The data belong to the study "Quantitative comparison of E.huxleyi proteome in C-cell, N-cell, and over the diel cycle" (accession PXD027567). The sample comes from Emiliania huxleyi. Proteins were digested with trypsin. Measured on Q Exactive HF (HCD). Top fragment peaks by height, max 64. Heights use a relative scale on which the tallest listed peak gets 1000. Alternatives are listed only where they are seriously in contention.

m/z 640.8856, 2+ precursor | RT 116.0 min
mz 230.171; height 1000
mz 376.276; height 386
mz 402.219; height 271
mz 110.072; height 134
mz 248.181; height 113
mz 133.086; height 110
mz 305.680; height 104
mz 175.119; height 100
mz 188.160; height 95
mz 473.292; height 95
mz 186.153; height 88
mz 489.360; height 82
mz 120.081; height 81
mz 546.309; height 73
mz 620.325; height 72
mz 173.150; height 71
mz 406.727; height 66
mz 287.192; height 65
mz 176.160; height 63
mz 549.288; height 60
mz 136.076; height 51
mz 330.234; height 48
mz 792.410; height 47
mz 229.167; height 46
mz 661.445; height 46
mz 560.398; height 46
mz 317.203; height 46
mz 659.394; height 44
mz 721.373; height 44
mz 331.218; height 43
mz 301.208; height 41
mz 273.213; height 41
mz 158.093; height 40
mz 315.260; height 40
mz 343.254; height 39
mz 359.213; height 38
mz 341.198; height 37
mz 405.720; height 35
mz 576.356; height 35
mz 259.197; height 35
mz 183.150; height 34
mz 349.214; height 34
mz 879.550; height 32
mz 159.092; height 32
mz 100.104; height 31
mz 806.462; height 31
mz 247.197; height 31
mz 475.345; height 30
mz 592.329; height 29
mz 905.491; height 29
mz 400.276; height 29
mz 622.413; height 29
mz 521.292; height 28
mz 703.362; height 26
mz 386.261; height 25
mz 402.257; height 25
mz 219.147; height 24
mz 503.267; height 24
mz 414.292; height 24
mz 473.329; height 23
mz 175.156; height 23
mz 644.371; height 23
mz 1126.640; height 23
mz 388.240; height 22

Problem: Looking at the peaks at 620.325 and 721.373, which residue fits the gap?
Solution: The distance between the peaks is 101.048, which fits the residue mass of threonine (T), 101.048.

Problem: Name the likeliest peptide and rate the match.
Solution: [TMT6plex]-GDFATALK[TMT6plex], probability 99%

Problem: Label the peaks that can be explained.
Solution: 120.081 (imm. F), 230.171 (cleaved tag), 259.197 (a1), 287.192 (b1), 376.276 (y1), 402.219 (b2), 489.360 (y2), 521.292 (a3), 549.288 (b3), 560.398 (y3), 592.329 (a4), 620.325 (b4), 661.445 (y4), 703.362 (b5-H2O), 721.373 (b5), 792.410 (b6), 879.550 (y6), 905.491 (b7)

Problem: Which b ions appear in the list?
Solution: b1, b2, b3, b4, b5, b6 and b7.